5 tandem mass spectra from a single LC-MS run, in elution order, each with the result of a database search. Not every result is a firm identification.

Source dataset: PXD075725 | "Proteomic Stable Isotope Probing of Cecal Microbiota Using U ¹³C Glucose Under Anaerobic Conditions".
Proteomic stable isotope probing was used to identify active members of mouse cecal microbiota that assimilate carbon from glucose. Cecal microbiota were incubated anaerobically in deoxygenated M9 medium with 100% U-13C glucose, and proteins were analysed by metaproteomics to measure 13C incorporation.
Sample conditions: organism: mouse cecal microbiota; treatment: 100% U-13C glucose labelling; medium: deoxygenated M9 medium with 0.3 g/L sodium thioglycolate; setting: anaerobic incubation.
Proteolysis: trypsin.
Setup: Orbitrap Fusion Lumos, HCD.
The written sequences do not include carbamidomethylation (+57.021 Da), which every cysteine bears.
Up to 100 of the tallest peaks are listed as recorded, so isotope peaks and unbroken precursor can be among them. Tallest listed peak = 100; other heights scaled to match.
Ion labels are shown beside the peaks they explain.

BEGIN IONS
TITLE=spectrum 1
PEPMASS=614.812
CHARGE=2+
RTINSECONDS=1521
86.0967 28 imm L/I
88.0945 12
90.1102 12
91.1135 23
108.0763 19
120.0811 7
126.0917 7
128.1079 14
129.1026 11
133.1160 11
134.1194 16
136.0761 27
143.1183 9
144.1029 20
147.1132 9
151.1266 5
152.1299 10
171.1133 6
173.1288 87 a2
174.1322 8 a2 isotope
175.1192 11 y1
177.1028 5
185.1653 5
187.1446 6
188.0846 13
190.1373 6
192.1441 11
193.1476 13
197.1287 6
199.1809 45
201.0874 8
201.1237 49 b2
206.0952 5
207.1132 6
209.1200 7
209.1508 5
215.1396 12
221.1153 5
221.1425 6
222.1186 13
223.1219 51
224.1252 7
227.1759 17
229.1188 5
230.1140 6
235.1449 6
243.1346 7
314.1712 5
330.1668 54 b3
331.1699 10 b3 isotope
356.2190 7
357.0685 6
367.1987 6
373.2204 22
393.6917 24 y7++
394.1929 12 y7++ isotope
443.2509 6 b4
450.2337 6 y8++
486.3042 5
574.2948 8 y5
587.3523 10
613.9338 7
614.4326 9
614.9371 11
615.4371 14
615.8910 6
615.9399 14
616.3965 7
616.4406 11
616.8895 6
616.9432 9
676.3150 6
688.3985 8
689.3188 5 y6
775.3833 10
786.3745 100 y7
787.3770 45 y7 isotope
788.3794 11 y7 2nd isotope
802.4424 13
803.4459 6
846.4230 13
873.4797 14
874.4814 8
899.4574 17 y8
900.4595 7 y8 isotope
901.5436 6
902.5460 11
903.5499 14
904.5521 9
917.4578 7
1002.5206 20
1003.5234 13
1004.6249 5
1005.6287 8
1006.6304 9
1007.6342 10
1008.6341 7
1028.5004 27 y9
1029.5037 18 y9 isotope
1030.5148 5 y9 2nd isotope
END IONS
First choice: TVELPN(+0.98)NDAVR
Posterior probability: 95%
Modified residues: deamidation on N6 | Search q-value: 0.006 | Neutral mass: 1227.609 Da | Residues the ladder does not order: T1-V2, N7-V10

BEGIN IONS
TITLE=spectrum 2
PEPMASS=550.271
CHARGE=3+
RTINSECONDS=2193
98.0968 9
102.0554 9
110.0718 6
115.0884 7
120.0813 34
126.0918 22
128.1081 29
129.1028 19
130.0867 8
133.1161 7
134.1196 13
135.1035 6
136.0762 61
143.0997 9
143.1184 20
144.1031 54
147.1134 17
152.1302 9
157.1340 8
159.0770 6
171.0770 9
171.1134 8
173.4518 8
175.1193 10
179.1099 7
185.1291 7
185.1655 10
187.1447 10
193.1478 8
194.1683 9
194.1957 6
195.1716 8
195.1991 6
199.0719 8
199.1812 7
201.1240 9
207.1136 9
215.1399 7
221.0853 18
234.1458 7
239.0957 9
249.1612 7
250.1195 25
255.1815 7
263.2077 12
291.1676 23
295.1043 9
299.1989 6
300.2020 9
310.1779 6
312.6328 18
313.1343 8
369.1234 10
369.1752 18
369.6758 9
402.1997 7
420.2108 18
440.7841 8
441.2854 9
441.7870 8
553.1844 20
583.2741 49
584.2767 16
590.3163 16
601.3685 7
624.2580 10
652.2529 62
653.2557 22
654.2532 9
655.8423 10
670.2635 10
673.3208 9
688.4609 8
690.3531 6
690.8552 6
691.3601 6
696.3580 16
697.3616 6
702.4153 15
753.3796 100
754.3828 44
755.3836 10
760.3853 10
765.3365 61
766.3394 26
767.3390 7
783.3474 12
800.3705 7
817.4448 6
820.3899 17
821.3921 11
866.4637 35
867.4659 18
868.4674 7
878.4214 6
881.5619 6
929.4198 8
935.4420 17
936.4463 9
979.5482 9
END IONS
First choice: unidentified
Neutral mass: 1647.791 Da

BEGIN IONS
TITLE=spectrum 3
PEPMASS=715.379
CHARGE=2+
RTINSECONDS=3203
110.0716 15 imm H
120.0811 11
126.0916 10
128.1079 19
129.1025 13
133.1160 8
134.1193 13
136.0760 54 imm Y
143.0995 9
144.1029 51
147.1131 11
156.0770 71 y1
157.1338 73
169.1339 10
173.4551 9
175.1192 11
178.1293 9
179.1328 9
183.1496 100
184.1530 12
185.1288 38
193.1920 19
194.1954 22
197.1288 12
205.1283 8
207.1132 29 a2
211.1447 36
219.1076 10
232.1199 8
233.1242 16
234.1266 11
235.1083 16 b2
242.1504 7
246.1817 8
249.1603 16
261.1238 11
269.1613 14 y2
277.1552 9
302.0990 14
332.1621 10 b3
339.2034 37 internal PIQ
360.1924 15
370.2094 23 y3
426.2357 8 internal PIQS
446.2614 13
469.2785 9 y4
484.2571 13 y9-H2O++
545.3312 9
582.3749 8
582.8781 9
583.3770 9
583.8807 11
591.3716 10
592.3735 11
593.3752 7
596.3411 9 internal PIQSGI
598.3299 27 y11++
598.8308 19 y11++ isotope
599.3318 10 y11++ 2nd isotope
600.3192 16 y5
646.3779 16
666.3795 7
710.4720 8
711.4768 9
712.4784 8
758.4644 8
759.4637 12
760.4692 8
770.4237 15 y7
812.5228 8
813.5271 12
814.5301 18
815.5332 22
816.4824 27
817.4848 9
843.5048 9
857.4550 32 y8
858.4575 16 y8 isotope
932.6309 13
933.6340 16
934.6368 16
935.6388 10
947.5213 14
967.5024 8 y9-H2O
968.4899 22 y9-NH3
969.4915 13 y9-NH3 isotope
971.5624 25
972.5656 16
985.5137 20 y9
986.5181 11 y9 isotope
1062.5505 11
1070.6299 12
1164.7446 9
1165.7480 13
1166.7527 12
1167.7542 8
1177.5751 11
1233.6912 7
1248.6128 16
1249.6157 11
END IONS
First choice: YAPIQSGIMVTIH
Posterior probability: 99%
Modified residues: none | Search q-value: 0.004 | Neutral mass: 1428.743 Da | Residues the ladder does not order: Y1-A2, G7-I8

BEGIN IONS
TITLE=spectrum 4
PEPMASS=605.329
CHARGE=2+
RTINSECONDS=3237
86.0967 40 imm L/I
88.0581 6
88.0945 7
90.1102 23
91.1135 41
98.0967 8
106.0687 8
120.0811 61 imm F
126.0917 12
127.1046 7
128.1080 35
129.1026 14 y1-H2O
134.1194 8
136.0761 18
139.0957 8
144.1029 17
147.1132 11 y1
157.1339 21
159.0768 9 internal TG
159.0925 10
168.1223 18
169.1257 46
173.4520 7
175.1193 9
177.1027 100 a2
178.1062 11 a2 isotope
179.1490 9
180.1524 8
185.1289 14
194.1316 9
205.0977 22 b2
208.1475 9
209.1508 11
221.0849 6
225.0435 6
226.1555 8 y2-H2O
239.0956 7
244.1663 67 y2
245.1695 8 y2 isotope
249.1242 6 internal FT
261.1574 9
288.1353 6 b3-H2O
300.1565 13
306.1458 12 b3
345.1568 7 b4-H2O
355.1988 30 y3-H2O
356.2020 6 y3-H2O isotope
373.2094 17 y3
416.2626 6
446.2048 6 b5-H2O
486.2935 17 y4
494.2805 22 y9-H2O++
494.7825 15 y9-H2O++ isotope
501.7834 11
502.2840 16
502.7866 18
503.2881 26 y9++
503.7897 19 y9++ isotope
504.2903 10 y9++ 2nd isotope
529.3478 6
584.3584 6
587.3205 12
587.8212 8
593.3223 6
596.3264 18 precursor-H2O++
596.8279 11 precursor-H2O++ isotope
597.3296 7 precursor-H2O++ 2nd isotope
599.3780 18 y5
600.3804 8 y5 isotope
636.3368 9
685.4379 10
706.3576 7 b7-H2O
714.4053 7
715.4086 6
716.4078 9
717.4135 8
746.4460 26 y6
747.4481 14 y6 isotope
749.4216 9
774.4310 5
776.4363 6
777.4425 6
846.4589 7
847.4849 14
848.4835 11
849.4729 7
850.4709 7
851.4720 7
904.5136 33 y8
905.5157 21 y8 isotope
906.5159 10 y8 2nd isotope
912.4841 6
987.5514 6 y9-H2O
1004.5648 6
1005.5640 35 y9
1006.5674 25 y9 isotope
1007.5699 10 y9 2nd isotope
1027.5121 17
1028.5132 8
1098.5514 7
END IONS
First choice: GFTGTFLIEPK
Posterior probability: 99%
Modified residues: none | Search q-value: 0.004 | Neutral mass: 1208.643 Da | Residues the ladder does not order: G1-F2, G4-T5

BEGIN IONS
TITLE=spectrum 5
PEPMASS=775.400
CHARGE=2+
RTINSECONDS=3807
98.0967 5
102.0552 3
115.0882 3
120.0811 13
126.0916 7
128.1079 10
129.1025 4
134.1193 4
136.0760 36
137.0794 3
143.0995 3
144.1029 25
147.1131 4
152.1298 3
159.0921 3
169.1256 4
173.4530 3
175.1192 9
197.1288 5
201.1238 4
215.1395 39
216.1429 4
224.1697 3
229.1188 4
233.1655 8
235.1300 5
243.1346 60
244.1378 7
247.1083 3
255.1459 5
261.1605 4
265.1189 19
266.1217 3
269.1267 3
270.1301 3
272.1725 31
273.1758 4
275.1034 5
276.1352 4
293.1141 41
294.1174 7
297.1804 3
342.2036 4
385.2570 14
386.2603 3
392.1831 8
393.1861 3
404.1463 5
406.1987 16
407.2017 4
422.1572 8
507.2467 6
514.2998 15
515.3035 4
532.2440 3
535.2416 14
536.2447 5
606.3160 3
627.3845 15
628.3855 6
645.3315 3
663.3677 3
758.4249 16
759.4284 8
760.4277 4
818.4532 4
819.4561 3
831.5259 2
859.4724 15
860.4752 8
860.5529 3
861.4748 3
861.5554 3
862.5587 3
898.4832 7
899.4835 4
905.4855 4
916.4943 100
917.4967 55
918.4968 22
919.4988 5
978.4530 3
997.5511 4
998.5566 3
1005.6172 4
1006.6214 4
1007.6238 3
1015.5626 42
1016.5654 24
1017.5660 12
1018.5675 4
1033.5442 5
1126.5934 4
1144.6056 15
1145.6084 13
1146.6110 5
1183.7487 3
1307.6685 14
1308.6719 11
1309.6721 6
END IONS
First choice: none found
Neutral mass: 1548.785 Da